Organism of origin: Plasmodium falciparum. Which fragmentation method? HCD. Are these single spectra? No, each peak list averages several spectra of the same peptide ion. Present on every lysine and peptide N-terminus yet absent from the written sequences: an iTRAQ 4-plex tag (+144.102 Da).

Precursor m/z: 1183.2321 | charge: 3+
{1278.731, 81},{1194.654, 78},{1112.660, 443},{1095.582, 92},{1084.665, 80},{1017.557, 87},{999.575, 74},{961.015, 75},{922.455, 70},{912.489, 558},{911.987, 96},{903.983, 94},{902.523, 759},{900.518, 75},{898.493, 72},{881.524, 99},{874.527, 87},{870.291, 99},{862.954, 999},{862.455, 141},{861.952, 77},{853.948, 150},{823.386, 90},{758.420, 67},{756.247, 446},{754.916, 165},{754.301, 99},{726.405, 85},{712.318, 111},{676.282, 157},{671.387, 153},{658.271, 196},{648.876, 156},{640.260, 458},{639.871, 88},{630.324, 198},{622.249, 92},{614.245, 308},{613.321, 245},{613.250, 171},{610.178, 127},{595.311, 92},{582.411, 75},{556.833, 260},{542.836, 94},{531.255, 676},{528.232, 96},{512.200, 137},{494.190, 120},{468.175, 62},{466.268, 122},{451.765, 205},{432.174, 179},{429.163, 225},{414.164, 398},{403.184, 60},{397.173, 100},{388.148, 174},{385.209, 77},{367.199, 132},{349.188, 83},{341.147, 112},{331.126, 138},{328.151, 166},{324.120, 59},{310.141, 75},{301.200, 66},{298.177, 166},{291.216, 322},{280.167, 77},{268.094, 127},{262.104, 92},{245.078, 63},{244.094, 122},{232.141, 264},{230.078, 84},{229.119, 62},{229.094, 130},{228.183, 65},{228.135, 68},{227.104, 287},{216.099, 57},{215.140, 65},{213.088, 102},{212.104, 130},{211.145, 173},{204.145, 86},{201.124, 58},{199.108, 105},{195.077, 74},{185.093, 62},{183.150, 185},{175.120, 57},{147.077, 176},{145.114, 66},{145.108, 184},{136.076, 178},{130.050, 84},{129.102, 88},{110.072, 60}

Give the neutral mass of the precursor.
3546.674 Da, which is the difference m/z − 1.00728 multiplied by 3.

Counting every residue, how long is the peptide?
Number of residues: 30.

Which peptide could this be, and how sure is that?
SPSDVKPLPSPDTDVPLSSVEIENPETS(ph)DQ
Estimated confidence: 0.85
Other contenders: SPSDVKPLPSPDTDVPLSSVEIENPET(ph)SDQ [0.10]

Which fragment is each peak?
147.08 → y1 +Q
262.10 → y2 +D
756.25 → y6
870.29 → y7 +N
232.14 → b1 +S
531.26 → b4 +PSD
630.32 → b5 +V
902.52 → b6 +K
451.77 → b6++
999.58 → b7 +P
1112.66 → b8 +L
556.83 → b8++
648.88 → b10++ +PS
754.92 → b12++ +PD
862.95 → b14++ +TD
912.49 → b15++ +V
961.02 → b16++ +P
1017.56 → b17++ +L
130.05 → y1-NH3
244.09 → y2-H2O
245.08 → y2-NH3
331.13 → y3-H3PO4
432.17 → y4-H3PO4
658.27 → y6-H3PO4
1278.73 → b10-H2O
639.87 → b10-H2O++
853.95 → b14-H2O++
903.98 → b15-NH3++
1095.58 → b19-H2O++
204.15 → a1
301.20 → a2
874.53 → a6
1084.67 → a8
183.15 → PL-CO internal
185.09 → PS internal
199.11 → PE-CO internal
201.12 → LS internal
211.15 → PL internal
212.10 → NP internal
213.09 → PD internal
227.10 → PE internal
229.12 → VE internal
280.17 → LPS-H2O internal
298.18 → LPS internal
310.14 → PET-H2O internal
328.15 → PET internal
341.15 → ENP internal
385.21 → PLSS internal
397.17 → PSPD internal
403.18 → SSVE internal
429.16 → PDTD internal
528.23 → PDTDV internal
582.41 → VKPL internal
610.18 → PETS(ph)D internal
613.25 → PSPDTD internal
613.32 → PLSSVE internal
671.39 → PSDVK internal
145.11 → intact tag

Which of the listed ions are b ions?
b1, b4, b5, b6, b7, b8, b10, b12, b14, b15, b16 and b17.

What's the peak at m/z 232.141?
m/z 232.141 corresponds to b1, i.e. the first residue (S), charge 1+.